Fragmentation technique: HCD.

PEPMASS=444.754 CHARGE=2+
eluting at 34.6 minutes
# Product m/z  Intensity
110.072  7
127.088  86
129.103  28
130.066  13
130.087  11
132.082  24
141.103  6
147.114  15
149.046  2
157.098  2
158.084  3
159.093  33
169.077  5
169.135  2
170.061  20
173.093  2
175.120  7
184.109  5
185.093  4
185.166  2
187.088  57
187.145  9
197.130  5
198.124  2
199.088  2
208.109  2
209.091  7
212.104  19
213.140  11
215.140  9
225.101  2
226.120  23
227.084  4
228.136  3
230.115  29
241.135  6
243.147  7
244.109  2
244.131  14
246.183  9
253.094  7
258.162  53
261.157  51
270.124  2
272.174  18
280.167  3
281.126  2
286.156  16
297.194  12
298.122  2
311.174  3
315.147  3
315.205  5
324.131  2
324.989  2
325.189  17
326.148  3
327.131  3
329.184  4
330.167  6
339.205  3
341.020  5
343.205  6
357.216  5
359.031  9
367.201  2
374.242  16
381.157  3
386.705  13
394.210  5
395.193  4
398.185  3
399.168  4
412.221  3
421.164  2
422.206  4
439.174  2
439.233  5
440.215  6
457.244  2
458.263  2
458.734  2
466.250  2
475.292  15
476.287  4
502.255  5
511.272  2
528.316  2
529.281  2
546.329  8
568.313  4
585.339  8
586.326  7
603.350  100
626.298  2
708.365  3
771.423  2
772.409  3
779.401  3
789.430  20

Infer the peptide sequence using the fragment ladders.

Neutral mass 887.493 Da (precursor m/z 444.754, 2+).

y ladder from the C-terminus, baseline water + proton = 19.018:
y1 147.114: +128.096 = K
y2 261.157: +114.043 = N
y3 374.242: +113.085 = L/I
y4 475.292: +101.050 = T
y5 546.329: +71.037 = A
y6 603.350: +57.021 = G
y7 789.430: +186.080 = W
From the final y ion to the whole peptide (MH+): 99.07 = V

The peptide that matches is VWGATLNK, with a calculated mass of 887.487 Da. Caveat: nothing in these steps tells L from I.

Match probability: 99%
Annotated peaks: y6+ at 603.350, a2+ at 258.162, y2+ at 261.157, Imm-W at 159.093, internal GAT at 230.115, y1-H2O+ at 129.103, y7+ at 789.430, internal GAT-H2O at 212.104, y3+ at 374.242, b2+ at 286.156, y4+ at 475.292, y1+ at 147.114, y2-NH3+ at 244.131, y7-NH3++ at 386.705, y1-NH3+ at 130.087, y6-H2O+ at 585.339, y5+ at 546.329, y6-NH3+ at 586.326, y2-H2O+ at 243.147, y3-NH3+ at 357.216, internal TLN at 329.184, internal TLN-H2O at 311.174, y7-NH3+ at 772.409, internal WGA at 315.147, y7-H2O+ at 771.423, y5-H2O+ at 528.316, y4-NH3+ at 458.263